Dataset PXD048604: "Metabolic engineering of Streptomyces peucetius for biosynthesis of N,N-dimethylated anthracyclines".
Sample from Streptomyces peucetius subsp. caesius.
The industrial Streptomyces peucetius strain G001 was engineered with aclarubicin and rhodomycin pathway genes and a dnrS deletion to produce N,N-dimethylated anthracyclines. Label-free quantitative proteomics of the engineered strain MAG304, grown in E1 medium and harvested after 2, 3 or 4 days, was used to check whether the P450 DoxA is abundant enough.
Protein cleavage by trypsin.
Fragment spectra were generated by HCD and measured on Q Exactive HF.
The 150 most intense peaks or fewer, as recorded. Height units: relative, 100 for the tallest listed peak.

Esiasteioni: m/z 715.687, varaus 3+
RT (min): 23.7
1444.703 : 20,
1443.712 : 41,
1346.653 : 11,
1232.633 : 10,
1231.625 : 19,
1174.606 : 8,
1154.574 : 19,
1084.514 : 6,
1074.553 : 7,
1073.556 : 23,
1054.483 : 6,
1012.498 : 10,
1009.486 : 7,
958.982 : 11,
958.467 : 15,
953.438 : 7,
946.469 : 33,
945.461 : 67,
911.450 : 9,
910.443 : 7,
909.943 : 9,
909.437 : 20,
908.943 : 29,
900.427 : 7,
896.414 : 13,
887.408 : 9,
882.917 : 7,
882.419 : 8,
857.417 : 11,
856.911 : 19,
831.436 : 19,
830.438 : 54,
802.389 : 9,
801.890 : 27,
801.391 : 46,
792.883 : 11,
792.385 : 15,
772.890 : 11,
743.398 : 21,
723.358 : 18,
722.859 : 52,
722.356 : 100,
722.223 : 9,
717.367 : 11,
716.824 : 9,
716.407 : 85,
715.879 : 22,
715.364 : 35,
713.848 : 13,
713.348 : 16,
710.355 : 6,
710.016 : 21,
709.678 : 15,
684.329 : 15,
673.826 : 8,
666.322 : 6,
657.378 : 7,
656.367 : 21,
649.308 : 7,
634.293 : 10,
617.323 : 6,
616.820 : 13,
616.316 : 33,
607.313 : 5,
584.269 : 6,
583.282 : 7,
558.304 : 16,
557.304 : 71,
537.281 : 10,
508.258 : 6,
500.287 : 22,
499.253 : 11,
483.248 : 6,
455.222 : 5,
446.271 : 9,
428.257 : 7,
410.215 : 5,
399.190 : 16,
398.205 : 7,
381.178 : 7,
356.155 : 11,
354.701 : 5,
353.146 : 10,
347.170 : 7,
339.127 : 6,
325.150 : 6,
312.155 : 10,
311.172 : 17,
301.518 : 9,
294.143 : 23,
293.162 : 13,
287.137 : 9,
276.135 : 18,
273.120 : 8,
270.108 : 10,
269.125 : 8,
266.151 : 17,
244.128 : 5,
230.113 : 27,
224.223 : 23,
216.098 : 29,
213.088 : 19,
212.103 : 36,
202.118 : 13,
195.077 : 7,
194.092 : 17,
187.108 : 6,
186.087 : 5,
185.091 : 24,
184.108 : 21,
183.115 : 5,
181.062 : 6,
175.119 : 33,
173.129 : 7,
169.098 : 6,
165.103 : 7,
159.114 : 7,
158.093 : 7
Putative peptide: QTVSQGTPDGTKDSSVGPVER
P(correct): 0.99
Modified residues: none | Formula: C87H145N27O36 | Share of listed intensity explained: 70% | Backbone bonds with an ion: 16 of 20 | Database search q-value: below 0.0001 | Order taken from the database: Q1-T2, S4-Q5, G6-T7, V19-E20
Peak labels: y1-NH3 at 158.09; int. VS-CO at 159.11; int. VS-H2O at 169.10; y1 at 175.12; int. QG at 186.09; int. VS at 187.11; y3 2+ at 202.12; b2-H2O at 212.10; b2-NH3 at 213.09; int. SQ at 216.10; b2 at 230.11; int. KD at 244.13; int. PDG at 270.11; int. SQG at 273.12; y2-NH3 at 287.14; b3-H2O at 311.17; b3-NH3 at 312.16; b4-H2O at 398.21; b4-NH3 at 399.19; int. PDGTK at 499.25; y4 at 500.29; y10 2+ at 537.28; y5 at 557.30; y5 13C at 558.30; b6-H2O at 583.28; b6-NH3 at 584.27; y12-H2O 2+ at 607.31; y12 2+ at 616.32; y12 2+ 13C at 616.82; y12 2+ 13C2 at 617.32; b13-H2O 2+ at 649.31; y6 at 656.37; y13 2+ at 673.83; b7-H2O at 684.33; precursor-H2O 3+ at 709.68; precursor-NH3 3+ at 710.02; precursor-NH3 3+ 13C at 710.36; y14-H2O 2+ at 713.35; y14-H2O 2+ 13C at 713.85; y14 2+ at 722.36; y14 2+ 13C at 722.86; y14 2+ 13C2 at 723.36; y7 at 743.40; y16-H2O 2+ at 792.39; y16-H2O 2+ 13C at 792.88; y16 2+ at 801.39; y16 2+ 13C at 801.89; y16 2+ 13C2 at 802.39; y8 at 830.44; y8 13C at 831.44; y17-NH3 2+ at 856.91; y17-NH3 2+ 13C at 857.42; b9-H2O at 896.41; y18-NH3 2+ at 900.43; y18 2+ at 908.94; y18 2+ 13C at 909.44; y18 2+ 13C2 at 909.94; y18 2+ 13C3 at 910.44; y9 at 945.46; y9 13C at 946.47; b10-H2O at 953.44; y19 2+ at 958.47; b11-H2O at 1054.48; y10 at 1073.56; y10 13C at 1074.55; y11 at 1174.61; y12 at 1231.63; y12 13C at 1232.63; y13 at 1346.65; y14 at 1443.71; y14 13C at 1444.70